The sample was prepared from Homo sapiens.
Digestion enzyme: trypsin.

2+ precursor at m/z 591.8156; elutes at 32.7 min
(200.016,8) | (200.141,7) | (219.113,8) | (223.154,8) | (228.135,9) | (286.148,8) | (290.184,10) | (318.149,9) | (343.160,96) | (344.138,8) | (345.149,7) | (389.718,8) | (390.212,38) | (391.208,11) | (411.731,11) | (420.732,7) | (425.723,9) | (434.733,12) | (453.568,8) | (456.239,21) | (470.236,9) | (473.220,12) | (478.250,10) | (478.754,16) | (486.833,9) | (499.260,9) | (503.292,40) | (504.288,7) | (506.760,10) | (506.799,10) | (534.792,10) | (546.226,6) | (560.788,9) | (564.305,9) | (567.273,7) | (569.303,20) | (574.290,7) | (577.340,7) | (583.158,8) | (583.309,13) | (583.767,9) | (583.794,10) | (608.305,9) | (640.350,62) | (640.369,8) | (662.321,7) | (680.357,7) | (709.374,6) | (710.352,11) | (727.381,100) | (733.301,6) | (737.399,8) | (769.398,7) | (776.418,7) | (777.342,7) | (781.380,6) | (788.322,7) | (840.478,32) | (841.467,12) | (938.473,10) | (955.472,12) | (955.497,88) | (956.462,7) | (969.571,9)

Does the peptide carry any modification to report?
Yes, as follows: carbamidomethylation on the N-terminus.

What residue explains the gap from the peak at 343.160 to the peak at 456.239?
The two peaks differ by 113.079; this matches leucine or isoleucine (L/I), residue mass 113.084.

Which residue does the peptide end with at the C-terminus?
The residue is arginine (R).

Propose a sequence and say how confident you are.
(cam)-GLDISHISQR, highly likely

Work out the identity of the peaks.
200.141 a2; 228.135 b2; 286.148 y2-NH3; 343.160 b3; 390.212 y3; 411.731 y7-H2O 2+; 420.732 y7 2+; 456.239 b4; 478.250 y8 2+; 503.292 y4; 534.792 y9 2+; 583.309 parent-NH3 2+; 640.350 y5; 662.321 b6-H2O; 709.374 y6-H2O; 710.352 y6-NH3; 727.381 y6; 840.478 y7; 938.473 y8-NH3; 955.497 y8

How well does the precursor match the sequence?
Expected m/z 591.8149; deviation +1.2 ppm.

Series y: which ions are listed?
y3, y4, y5, y6, y7, y8 and y9.

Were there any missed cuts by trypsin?
None were missed.

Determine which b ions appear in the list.
b2, b3 and b4.